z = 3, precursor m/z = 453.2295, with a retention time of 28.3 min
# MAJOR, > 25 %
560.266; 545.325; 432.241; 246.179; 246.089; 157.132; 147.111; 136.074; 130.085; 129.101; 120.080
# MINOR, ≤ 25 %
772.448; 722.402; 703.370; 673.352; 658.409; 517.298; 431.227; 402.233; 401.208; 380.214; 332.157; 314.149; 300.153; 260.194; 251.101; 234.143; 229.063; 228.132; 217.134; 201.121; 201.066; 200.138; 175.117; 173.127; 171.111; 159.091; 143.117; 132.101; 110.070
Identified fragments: 129.101 y1-H2O, 130.085 y1-NH3, 147.111 y1, 159.091 W immonium, 200.138 b2, 260.194 y2, 517.298 y4, 703.370 y5
Proposed peptide: KAEDNPWEQLK (confidence 99%)
PTMs: none
Molecular formula: C60H92N16O20
Precursor error: -0.5 ppm
Matched intensity: 27%
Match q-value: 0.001
Observed mass: 1356.667 Da
Order taken from the database: K1-A2, E3-P6, E8-Q9

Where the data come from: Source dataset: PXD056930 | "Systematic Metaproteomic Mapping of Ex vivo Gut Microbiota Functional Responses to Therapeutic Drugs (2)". Sample conditions: organism: human gut metagenome; material: feces (ex vivo cultured gut microbiota). Proteins were cut into peptides with trypsin. Instrument: Orbitrap Exploris 480 (fragmentation by HCD).